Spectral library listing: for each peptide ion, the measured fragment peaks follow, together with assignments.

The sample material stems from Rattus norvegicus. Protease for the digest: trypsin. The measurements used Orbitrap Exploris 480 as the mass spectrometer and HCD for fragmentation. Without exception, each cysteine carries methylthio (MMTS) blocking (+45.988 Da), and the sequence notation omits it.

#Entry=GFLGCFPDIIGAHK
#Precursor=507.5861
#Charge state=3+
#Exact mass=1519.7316
M/Z;RA;assignment
110.072;2;imm(H)
110.461;1;
120.081;52;imm(F)
122.009;10;
129.103;3;y1-H2O
130.050;7;
130.087;2;y1-NH3
131.805;1;
136.076;2;
143.118;3;
147.076;17;
147.090;1;
147.114;2;y1
148.548;1;
157.133;75;
169.059;1;
171.113;7;
177.102;46;a2
179.032;3;
185.128;61;
193.911;1;
199.182;1;
201.088;3;
205.097;13;b2
207.025;3;
213.087;3;
218.113;9;
235.534;1;
240.096;6;
266.162;3;y2-H2O
269.079;5;
275.088;2;
284.173;4;y2
289.103;1;
306.094;2;
318.179;2;b3
320.109;9;int. LGC
326.169;2;int. PDI
334.127;1;
336.538;1;
354.093;2;int. GCF
377.132;2;
384.190;1;
385.188;10;
391.148;1;
410.200;6;
412.176;3;
412.235;8;y4
416.739;2;y8-H2O 2+
420.709;3;
425.743;19;y8 2+
434.705;5;
439.185;3;
462.225;3;
490.221;4;
498.735;8;
499.229;4;
499.289;4;
499.781;4;
523.283;12;
525.325;7;
536.287;2;
541.721;1;
602.293;3;y11 2+
622.359;5;
638.401;7;y6
679.238;2;
679.375;28;
682.297;2;
683.306;2;
684.280;16;
700.318;4;
704.369;2;
722.383;3;
753.431;6;y7
767.394;4;
769.364;7;
770.380;2;
783.365;2;
796.389;2;
797.377;3;
811.350;2;
812.350;4;
828.371;100;
832.469;2;y8-H2O
838.429;4;
839.433;4;
850.478;39;y8
866.431;4;
868.417;3;
882.386;3;
883.403;2;
899.411;39;
900.413;43;
901.405;24;
997.556;4;y9
$$$$
Confidence: high